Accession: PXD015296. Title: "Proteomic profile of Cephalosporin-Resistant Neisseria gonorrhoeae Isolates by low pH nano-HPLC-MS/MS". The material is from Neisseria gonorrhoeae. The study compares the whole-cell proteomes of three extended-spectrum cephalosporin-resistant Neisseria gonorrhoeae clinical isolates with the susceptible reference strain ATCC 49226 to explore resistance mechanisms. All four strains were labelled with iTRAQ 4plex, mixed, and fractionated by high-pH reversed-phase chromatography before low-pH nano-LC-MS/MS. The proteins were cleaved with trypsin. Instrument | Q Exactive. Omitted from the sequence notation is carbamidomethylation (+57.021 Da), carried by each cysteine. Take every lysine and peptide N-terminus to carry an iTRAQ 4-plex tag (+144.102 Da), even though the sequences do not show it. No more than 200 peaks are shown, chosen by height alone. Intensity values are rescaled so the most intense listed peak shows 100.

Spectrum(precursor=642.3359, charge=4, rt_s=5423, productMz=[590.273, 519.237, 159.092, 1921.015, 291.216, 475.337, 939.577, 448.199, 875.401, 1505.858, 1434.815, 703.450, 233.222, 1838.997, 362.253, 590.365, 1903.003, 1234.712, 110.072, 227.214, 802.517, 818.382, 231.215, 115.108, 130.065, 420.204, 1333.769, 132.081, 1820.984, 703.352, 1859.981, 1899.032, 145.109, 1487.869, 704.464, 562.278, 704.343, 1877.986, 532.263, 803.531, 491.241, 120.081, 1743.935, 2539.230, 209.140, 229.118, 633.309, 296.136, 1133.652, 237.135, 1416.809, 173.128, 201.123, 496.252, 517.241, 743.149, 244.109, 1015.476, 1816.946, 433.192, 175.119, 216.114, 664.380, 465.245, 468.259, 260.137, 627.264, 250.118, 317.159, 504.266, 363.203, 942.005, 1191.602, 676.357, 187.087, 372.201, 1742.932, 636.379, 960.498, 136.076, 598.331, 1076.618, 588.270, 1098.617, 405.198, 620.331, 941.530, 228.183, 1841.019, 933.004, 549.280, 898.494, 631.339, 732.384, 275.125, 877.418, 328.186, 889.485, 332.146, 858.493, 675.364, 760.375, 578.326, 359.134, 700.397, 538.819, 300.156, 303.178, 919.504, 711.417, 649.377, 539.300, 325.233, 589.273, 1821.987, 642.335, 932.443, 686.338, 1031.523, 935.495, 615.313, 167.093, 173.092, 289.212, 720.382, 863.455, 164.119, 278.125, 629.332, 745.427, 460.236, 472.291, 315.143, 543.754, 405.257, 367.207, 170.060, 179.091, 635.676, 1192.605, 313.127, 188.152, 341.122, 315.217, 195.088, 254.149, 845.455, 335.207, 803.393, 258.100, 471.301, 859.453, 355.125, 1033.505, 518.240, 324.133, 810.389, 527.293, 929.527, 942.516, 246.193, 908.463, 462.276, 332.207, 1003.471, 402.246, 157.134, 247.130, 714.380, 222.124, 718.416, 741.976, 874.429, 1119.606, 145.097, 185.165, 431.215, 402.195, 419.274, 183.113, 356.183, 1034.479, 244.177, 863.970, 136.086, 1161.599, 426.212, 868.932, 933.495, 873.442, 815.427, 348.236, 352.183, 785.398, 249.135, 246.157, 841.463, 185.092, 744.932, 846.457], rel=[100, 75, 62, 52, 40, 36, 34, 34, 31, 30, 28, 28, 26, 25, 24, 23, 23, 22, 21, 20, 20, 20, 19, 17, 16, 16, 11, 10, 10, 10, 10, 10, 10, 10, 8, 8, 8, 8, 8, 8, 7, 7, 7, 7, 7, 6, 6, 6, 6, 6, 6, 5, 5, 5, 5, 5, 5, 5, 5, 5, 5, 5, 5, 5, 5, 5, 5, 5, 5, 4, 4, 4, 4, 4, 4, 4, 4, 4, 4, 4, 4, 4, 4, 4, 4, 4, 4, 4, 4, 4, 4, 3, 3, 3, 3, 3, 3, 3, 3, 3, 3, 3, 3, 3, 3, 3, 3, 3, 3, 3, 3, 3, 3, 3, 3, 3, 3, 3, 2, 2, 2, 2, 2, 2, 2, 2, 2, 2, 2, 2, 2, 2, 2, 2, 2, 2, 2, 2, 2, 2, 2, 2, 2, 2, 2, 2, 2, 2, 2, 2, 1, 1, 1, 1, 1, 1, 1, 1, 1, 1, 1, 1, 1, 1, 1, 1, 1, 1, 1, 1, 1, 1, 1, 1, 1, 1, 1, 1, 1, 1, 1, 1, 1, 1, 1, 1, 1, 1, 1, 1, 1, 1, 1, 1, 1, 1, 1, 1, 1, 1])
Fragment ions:
y1: 291.216
y2: 362.253
y3: 475.337
y4: 590.365
y5: 703.450
y6: 802.517
y7: 939.577
y8^2+: 538.819
y9: 1133.652
y10: 1234.712
y11: 1333.769
y12: 1434.815
y13: 1505.858
b1: 260.137
b2: 317.159
b3: 448.199
b4: 519.237
b5: 590.273
b6: 703.352
b7: 818.382
b8: 875.401
b17^2+: 932.443
y12-18: 1416.809
a3: 420.204
a4: 491.241
a5: 562.278
a6: 675.364
prec^4+: 642.335
internal AT-28: 145.097
internal GH-28: 167.093
internal AT: 173.092
internal TV-28: 173.128
internal TV-18: 183.113
internal GH: 195.088
internal TV: 201.123
internal HV-28: 209.140
internal GW-28: 216.114
internal ID: 229.118
internal HV: 237.135
internal GW: 244.109
internal HH-28: 247.130
internal HH: 275.125
internal TGH-18: 278.125
internal TGH: 296.136
internal AID: 300.156
internal GWA: 315.143
internal VID: 328.186
internal GHH: 332.146
internal DGW: 359.134
internal GHHV: 431.215
internal TGHH: 433.192
internal HVID: 465.245
H immonium: 110.072
W immonium: 159.092
whole tag: 145.109
reporter: 115.108
Candidate: DGMAAIDGWATVTGHHVIDLAK
ID confidence: secure, 99%
Modified residues: only the fixed ones | Elemental formula: C108[13C]6H180N30[15N]2O33S | Calculated mass: 2565.3253 Da | Precursor error: -4.2 ppm | Intensity explained: 58% | Protein match: 1-(5-phosphoribosyl)-5-[(5-phosphoribosylamino)methylideneamino] imidazole-4-carboxamide isomerase (hisA, Q5FA22) | Protein positions: 134-155 | Taxon: Neisseria gonorrhoeae | Residues the ladder does not order: none